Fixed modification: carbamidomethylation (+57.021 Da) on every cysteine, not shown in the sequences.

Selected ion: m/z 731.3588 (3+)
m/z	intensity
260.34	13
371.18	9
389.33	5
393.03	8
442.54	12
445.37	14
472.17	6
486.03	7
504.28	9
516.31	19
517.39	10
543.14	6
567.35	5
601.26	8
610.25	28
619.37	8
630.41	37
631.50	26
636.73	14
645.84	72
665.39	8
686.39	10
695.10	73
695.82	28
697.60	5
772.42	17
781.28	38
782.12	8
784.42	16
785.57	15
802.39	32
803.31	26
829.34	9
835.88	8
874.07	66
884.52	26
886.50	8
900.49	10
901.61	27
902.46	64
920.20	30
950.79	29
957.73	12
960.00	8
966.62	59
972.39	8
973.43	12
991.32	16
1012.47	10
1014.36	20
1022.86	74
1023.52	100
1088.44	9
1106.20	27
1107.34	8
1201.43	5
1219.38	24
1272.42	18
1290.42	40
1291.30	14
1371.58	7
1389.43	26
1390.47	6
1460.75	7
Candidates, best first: {"SGETEDSTIADIAVATNAGQIK at M+1": "80%", "SGETEDSTIADIAVATN(+0.98)AGQIK": "10%"}
Protein: Enolase (eno, P37869) | Taxon: Bacillus subtilis | Measured neutral mass: 2191.055 Da (M+1 peak)
Labelled peaks for the first candidate:
- 445.37: y4
- 516.31: y5
- 630.41: y6
- 802.39: y8
- 901.61: y9
- 972.39: y10
- 543.14: y11^2
- 504.28: b5
- 920.20: b9
- 991.32: b10
- 1106.20: b11
- 1219.38: b12
- 610.25: b12^2
- 1290.42: b13
- 645.84: b13^2
- 1389.43: b14
- 695.10: b14^2
- 1460.75: b15
- 781.28: b16^2
- 874.07: b18^2
- 902.46: b19^2
- 966.62: b20^2
- 1022.86: b21^2
- 371.18: y3-NH3
- 784.42: y8-H2O
- 486.03: b5-H2O
- 1201.43: b12-H2O
- 1272.42: b13-H2O
- 1371.58: b14-H2O
- 686.39: b14-H2O^2
- 772.42: b16-H2O^2
- 829.34: b17-H2O^2
- 636.73: y13^2 or b13-H2O^2
- 1107.34: b11 13C
- 1291.30: b13 13C
- 1390.47: b14 13C

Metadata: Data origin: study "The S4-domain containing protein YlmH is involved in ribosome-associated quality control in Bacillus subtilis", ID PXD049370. Sampled organism(s): Bacillus subtilis subsp. subtilis str. 168. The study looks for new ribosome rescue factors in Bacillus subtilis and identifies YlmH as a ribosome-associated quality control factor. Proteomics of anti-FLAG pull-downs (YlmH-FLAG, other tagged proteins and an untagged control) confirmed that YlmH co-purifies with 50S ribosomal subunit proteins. Sample details: strain: 168; material: cells; medium: LB; extract: anti-FLAG affinity pull-down, in-gel tryptic digest. For digestion, trypsin was used. Instrument for these spectra: Q Exactive Plus. Fragments were measured at unit resolution, so match them within 0.5 m/z.